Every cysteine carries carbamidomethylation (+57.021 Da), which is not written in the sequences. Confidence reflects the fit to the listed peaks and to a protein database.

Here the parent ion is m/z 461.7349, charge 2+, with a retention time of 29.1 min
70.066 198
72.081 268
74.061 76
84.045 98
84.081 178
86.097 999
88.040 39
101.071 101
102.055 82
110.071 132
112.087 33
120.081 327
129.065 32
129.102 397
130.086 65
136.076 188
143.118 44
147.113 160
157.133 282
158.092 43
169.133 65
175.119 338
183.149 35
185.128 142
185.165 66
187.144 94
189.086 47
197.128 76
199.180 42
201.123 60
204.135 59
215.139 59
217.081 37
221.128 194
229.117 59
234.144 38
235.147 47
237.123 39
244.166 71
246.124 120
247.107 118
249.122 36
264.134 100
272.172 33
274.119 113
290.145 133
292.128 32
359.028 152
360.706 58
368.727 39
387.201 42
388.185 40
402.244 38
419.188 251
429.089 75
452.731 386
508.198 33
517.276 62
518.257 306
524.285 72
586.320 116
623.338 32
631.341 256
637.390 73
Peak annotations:
- immonium V, 72.081
- immonium E-H2O, 84.045
- immonium L/I, 86.097
- immonium D, 88.040
- a1, 101.071
- immonium E, 102.055
- immonium R-NH3, 112.087
- immonium Y, 136.076
- y1-NH3, 158.092
- y1, 175.119
- int(VE-CO), 201.123
- int(VE), 229.117
- a2, 264.134
- b2-H2O, 274.119
- y2, 290.145
- b2, 292.128
- b3-H2O, 387.201
- b3-NH3, 388.185
- y3, 419.188
- parent-H2O²⁺, 452.731
- y4, 518.257
- y5, 631.341
Potential peptides:
- QYLVEDR, confident, 99%
Modifications: none | Formula: C40H63N11O14 | Matched intensity: 49% | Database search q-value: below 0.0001 | Species: Nasonia vitripennis | Observed mass: 921.455 Da | Residues whose order the peaks leave open: Q1-Y2

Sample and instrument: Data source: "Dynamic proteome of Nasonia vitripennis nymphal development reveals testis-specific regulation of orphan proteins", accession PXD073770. Taxonomy: Nasonia vitripennis. Digestion was done with trypsin. MS used: Q Exactive HF.